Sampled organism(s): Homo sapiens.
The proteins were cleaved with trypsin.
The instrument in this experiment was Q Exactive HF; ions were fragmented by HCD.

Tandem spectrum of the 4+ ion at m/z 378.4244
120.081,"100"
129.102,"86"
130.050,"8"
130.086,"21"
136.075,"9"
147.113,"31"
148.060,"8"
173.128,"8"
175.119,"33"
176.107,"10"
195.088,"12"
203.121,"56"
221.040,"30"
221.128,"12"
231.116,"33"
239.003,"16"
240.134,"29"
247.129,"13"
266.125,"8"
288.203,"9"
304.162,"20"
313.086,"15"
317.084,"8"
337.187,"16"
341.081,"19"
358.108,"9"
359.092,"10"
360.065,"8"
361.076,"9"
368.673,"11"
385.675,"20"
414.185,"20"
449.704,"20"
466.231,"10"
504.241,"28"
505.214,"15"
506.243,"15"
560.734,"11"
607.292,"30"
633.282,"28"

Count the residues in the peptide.
It contains 13 residues.

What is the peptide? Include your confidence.
EKPEEAGHEAEER [99%]

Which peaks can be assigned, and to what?
175.119  y1
240.134  b2-H2O
266.125  int(AGH)
304.162  y2
337.187  b3-H2O
385.675  y6 2+
414.185  y7 2+
449.704  y8 2+
466.231  b4-H2O
504.241  y4
505.214  y9-H2O 2+
633.282  y5